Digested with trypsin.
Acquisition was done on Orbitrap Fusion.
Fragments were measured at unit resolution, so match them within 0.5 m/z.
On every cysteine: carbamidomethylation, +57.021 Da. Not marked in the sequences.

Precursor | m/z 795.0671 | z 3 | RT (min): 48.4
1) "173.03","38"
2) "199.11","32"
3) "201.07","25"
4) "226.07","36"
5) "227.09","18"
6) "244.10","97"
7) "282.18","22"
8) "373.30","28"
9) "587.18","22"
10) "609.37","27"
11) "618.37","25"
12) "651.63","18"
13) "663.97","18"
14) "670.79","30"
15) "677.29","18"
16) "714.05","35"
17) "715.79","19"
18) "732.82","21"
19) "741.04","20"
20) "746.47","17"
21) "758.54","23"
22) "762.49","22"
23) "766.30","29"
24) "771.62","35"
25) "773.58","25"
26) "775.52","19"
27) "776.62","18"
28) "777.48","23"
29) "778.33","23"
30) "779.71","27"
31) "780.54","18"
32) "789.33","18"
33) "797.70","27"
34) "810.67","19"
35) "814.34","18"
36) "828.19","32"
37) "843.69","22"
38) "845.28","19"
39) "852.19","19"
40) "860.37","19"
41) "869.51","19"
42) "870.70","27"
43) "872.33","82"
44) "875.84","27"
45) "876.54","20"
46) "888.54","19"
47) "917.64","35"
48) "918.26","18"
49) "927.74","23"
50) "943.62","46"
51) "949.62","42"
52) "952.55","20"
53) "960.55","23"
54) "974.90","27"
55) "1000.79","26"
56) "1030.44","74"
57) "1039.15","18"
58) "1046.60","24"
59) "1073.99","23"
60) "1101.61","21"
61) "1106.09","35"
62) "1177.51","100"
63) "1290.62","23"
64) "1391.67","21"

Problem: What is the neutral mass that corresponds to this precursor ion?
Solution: A neutral mass of 2382.179 Da follows from (m/z − 1.00728) × 3.

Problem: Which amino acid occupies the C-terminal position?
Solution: Lysine (K)

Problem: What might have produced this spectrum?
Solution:
#1 ATAELFGVKDDDKNLDM(ox)FIPK (high)

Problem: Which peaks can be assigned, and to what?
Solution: 244.10 (y2 or b3); 949.62 (y16^2); 173.03 (b2); 226.07 (y2-H2O or b3-H2O); 917.64 (b9); 771.62 (y20^3); 714.05 (y18^3 or b19^3); 1106.09 (y19^2); 766.30 (y6); 875.84 (y15^2); 789.33 (b8)

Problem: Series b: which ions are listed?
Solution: b2, b8 and b9.

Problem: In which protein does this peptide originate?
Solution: Eukaryotic translation initiation factor 3 subunit J (At1g66070, Q9C8D8), residues 104 to 124 (shared; other genes: 1).